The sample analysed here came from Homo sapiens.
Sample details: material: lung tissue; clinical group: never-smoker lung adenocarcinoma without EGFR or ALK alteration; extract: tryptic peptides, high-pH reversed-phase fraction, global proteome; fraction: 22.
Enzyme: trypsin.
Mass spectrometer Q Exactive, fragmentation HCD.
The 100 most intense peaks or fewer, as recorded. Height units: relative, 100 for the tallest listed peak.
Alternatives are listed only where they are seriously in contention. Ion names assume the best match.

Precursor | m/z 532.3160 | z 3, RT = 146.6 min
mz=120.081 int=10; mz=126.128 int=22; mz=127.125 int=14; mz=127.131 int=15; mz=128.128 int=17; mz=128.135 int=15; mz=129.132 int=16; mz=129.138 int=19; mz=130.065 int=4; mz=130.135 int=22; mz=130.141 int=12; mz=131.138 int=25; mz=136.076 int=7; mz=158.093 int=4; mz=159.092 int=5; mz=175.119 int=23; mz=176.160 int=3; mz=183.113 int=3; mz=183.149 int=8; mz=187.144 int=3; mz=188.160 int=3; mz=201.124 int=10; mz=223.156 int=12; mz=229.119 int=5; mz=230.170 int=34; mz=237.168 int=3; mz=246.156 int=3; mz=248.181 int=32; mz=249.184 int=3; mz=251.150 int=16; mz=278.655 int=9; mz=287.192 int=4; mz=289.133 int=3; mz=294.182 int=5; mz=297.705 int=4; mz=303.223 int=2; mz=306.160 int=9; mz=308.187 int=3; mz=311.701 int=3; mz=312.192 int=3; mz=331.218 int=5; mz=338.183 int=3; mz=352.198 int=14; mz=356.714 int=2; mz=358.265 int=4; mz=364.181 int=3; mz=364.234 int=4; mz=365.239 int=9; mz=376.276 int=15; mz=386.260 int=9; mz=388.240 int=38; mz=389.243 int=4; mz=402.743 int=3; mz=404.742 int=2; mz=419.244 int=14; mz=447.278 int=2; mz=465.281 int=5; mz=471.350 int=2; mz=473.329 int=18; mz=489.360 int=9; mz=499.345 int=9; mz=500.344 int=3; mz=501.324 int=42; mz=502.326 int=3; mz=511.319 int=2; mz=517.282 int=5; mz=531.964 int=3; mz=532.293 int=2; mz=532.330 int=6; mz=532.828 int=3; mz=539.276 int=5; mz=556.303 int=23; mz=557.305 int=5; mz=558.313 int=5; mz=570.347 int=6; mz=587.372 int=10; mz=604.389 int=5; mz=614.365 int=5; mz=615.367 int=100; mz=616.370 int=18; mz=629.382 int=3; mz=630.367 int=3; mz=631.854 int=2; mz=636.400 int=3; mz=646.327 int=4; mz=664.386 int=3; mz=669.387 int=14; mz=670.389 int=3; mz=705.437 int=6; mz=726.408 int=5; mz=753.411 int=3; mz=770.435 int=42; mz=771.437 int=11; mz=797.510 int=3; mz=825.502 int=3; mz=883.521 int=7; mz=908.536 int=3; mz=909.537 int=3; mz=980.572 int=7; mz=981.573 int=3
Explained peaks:
y1 +R	175.119
y2 +M	306.160
y3 +I	419.244
y4 +H	556.303
y4++	278.655
y5 +L	669.387
y6 +T	770.435
y7 +L	883.521
y8 +P	980.572
b1 +[TMT6plex]-T	331.218
b2 +G	388.240
b3 +I	501.324
b4 +N	615.367
b6 +PL	825.502
y1-NH3	158.093
y2-NH3	289.133
y4-NH3	539.276
y6-NH3	753.411
b7-H2O	908.536
a1	303.223
a3	473.329
a4	587.372
a6	797.510
internal LH-CO	223.156
internal LH	251.150
internal PLT-H2O	294.182
internal PLT	312.192
internal TLH	352.198
internal LHI	364.234
internal LTLH	465.281
cleaved tag	230.170
reporter ion	126.128
reporter ion	127.125
reporter ion	127.131
reporter ion	128.128
reporter ion	128.135
reporter ion	129.132
reporter ion	129.138
reporter ion	130.135
reporter ion	130.141
reporter ion	131.138
b2 iso1	389.243
b3 iso1	502.326
y4 iso1	557.305
b4 iso1	616.370
y5 iso1	670.389
y6 iso1	771.437
b7-H2O iso1	909.537
y8 iso1	981.573
Assignment: [TMT6plex]-TGINPLTLHIMR
Posterior probability: 0.99
PTMs: a TMT 6/10/11-plex tag on the N-terminus
Theoretical neutral mass: 1593.9228 Da
Precursor mass error: +2.1 ppm
Intensity explained: 73%
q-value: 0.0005
Protein: WD repeat-containing protein 44 (WDR44, Q5JSH3)
Location: 379-390
Organism: Homo sapiens
Neutral mass: 1593.926 Da